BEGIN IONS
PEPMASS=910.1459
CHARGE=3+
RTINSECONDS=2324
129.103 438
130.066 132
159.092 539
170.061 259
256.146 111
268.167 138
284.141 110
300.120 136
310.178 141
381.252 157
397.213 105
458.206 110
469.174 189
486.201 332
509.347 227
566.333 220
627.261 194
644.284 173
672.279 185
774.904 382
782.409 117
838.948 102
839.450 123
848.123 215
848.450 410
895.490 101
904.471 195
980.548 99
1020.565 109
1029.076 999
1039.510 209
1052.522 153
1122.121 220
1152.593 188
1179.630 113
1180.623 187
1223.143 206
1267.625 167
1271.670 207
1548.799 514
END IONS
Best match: WPSDWPGLLKPALDIQETDKQYK
Conf.: 0.99
Runners-up: nothing close
Calculated monoisotopic mass: 2727.3908 Da
Explained intensity: 84%
Backbone bonds with an ion: 15 of 22
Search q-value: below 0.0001
From protein: Hsp20/alpha crystallin family protein (C3Y92_06030, A0A4V0YQM5)
Residues whose order the peaks leave open: G7-L8, P11-L13, Q16-E17, T18-D19, K20-Q21, Y22-K23
Peak identities:
- y1-H2O, 129.103
- imm(W), 159.092
- a2, 256.146
- int(PGL), 268.167
- b2, 284.141
- int(PSD), 300.120
- y2, 310.178
- int(PGLL), 381.252
- int(PALD), 397.213
- a4, 458.206
- b4, 486.201
- int(PGLLK), 509.347
- y4, 566.333
- a5, 644.284
- b5, 672.279
- y13 2+, 774.904
- y6, 782.409
- y14 2+, 838.948
- y14 2+ iso1, 839.450
- y15 2+, 895.490
- prec-NH3 3+, 904.471
- y17 2+, 980.548
- y18-NH3 2+, 1020.565
- y18 2+, 1029.076
- y8, 1039.510
- b9, 1052.522
- y19 2+, 1122.121
- y9, 1152.593
- y20 2+, 1179.630
- b10, 1180.623
- y21 2+, 1223.143
- y10, 1267.625
- y22 2+, 1271.670
- y13, 1548.799

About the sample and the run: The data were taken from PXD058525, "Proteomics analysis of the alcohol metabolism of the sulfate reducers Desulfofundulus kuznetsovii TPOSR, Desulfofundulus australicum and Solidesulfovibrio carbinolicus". The sample: material: cells; genotype: wild type; treatment: electron donor: methanol; dose: 20 mM; medium: sulfate basal medium with cobalt and vitamin B12; time: mid-exponential phase. The proteins underwent trypsin digestion. The peptide ions were fragmented by HCD; the mass spectrometer was Orbitrap Exploris 480.